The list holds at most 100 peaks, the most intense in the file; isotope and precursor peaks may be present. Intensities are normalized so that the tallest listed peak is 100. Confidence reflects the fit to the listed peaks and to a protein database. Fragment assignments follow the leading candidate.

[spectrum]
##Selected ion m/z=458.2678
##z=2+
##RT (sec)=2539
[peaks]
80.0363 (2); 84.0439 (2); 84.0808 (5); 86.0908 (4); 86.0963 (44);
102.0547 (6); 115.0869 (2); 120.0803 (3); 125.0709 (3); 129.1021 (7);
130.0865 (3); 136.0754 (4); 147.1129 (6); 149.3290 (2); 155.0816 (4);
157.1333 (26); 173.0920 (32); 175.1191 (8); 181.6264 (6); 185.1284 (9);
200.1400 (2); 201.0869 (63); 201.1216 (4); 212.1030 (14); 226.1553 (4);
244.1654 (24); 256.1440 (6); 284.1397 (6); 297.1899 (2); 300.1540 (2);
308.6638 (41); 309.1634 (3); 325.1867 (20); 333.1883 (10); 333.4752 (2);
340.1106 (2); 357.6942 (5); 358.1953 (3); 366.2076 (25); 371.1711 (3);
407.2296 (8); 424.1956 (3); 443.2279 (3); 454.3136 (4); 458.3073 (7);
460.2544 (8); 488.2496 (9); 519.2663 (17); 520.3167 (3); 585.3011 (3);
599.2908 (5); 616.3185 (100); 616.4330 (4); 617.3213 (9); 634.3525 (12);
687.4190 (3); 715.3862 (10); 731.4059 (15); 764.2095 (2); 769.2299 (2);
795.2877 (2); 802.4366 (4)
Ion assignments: 84.0808: imm K-NH3, 86.0963: imm L/I, 129.1021: y_1-H2O+, 130.0865: y_1-NH3+, 136.0754: imm Y, 147.1129: y_1+, 157.1333: a_2+, 185.1284: b_2+, 226.1553: y_2-H2O+, 244.1654: y_2+, 325.1867: internal-PNL, 357.6942: y_6-NH3++, 358.1953: y_6-NH3++ M+1, 366.2076: y_6++, 407.2296: y_3+, 488.2496: internal-PNLY, 520.3167: y_4+, 585.3011: internal-PNLYP, 634.3525: y_5+, 731.4059: y_6+, 802.4366: y_7+
ID: LAPNLYPK 99%
PTMs: none
Monoisotopic mass: 914.5226 Da
Precursor error: -1.6 ppm
Cleavages seen: 7 of 7
Neutral mass: 914.521 Da
Further peaks fit a co-eluting peptide: AEVPWSAR [z=2] - 175.1191: y_1+, 201.0869: b_2+, 300.1540: b_3+, 333.1883: y_3+, 519.2663: y_4+, 616.3185: y_5+, 715.3862: y_6+

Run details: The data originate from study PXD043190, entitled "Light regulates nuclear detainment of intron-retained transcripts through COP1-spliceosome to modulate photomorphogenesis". Biological source: Arabidopsis thaliana. Recorded for this sample: genotype: DCS2 overexpression (YFP tag); treatment: immunoprecipitation bait DCS2 (YFP tag). Enzyme: trypsin. Instrument: Orbitrap Fusion; fragmentation: HCD.